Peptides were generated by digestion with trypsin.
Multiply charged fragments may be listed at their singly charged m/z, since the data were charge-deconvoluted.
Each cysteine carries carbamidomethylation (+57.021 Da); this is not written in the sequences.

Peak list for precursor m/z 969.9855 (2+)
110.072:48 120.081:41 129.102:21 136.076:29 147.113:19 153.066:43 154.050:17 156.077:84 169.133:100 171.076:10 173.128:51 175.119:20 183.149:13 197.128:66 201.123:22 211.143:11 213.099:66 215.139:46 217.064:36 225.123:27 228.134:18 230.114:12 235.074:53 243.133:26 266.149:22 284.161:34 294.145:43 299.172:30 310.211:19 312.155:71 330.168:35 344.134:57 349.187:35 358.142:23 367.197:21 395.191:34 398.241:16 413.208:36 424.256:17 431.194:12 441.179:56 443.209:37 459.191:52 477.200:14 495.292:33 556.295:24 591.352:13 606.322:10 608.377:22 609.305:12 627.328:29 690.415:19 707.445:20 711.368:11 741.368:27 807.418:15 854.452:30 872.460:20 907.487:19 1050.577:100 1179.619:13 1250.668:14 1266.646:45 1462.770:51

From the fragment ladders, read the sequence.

At charge 2+, a precursor m/z of 969.9855 gives a neutral mass of 1937.956 Da.

Series: y; read from: C-terminus; start: water plus a proton (19.018):
y1 156.077: +137.059 = H
y2 213.099: +57.022 = G
y3 344.134: +131.035 = M
y4 443.209: +99.075 = V
y5 556.295: +113.086 = L/I
y6 627.328: +71.033 = A
y7 741.368: +114.040 = N
y8 854.452: +113.084 = L/I
y10 1050.577: +196.125 = a gap that could be P + V
y11 1179.619: +129.042 = E
y12 1266.646: +87.027 = S
y14 1462.770: +196.124 = a gap that could be P + V
Final y -> MH+: 476.19 = residues not identified by this step

Start at 1.007 (a proton) and follow the b series from the N-terminus:
b2 243.133: +242.126 = a gap that could be E + L/I, or K + N
b3 330.168: +87.035 = S
b4 477.200: +147.032 = M(+15.99)

These singly charged ions give only part of the sequence: [242.126 Da]SM(ox)[196.124 Da]SE[196.125 Da]LNALVMGH. Any L could be I.

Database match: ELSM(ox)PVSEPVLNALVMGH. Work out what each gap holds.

- EL: calculated 242.127, observed 242.126
- PV: calculated 196.121, observed 196.124
- PV: calculated 196.121, observed 196.125
The whole peptide comes to 1937.959 Da, against 1937.956 measured.

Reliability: 99%
What each peak is: 156.077 y1, 213.099 y2, 344.134 y3, 443.209 y4, 556.295 y5, 627.328 y6, 741.368 y7, 854.452 y8, 1050.577 y10, 1179.619 y11, 1266.646 y12, 1462.770 y14, 243.133 b2, 330.168 b3, 477.200 b4, 225.123 b2-H2O, 312.155 b3-H2O, 459.191 b4-H2O, 215.139 a2, 169.133 int. PV-CO, 173.128 int. LS-CO, 197.128 int. PV, 201.123 int. LS, 217.064 int. SM(ox)-H2O, 228.134 int. LN, 235.074 int. SM(ox), 266.149 int. PVS-H2O, 284.161 int. PVS, 299.172 int. LNA, 310.211 int. PVL, 398.241 int. VLNA, 424.256 int. PVLN, 431.194 int. SM(ox)PV, 495.292 int. PVLNA, 608.377 int. PVLNAL, 110.072 imm H